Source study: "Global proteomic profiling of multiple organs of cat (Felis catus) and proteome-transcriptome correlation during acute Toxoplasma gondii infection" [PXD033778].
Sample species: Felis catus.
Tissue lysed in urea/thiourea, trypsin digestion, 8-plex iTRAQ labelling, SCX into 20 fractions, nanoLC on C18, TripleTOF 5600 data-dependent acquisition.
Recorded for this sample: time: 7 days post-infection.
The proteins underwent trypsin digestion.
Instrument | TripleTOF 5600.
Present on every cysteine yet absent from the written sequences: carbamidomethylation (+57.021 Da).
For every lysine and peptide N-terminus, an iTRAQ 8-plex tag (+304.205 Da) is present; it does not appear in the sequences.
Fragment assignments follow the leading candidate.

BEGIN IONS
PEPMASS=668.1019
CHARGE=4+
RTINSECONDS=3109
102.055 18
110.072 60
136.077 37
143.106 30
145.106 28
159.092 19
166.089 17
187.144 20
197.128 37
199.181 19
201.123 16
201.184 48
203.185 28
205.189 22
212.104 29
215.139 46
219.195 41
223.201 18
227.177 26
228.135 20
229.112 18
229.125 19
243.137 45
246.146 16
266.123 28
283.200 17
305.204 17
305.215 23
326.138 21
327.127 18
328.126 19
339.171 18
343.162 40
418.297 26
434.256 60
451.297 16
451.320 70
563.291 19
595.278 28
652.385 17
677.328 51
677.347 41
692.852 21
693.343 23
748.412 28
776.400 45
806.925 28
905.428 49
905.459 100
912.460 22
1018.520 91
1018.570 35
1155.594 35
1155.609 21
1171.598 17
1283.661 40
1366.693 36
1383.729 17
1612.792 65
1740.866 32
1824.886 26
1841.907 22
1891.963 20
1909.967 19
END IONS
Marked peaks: 246.146 [y2], 434.256 [b1], 563.291 [b2], 677.347 [b3], 776.400 [b4], 905.459 [b5], 1018.520 [b6], 1155.594 [b7], 1283.661 [b8], 692.852 [b9^2+], 1612.792 [b11], 806.925 [b11^2+], 1740.866 [b12], 1841.907 [b13], 1155.609 [b17^2+], 228.135 [y2-H2O], 343.162 [y3-NH3], 1366.693 [b9-H2O], 1824.886 [b13-NH3], 912.460 [b13-H2O^2+], 748.412 [a4], 187.144 [int. TL-CO], 197.128 [int. TL-H2O], 199.181 [int. LL-CO], 215.139 [int. TL], 227.177 [int. LL], 266.123 [int. HQ], 102.055 [Imm-E], 110.072 [Imm-H], 305.215 [cleaved tag]
Top candidate: EENVEIHQTLDQTLLELNNL (confidence 99%)
Modified residues: only the fixed ones | Chemical formula: C108[13C]7H189N30[15N]O41 | Intensity explained: 54% | Cleavages seen: 14 of 19 | Protein match: Tropomyosin 2 (TPM2, A0ABI7X2V9) | Protein's organism: Felis catus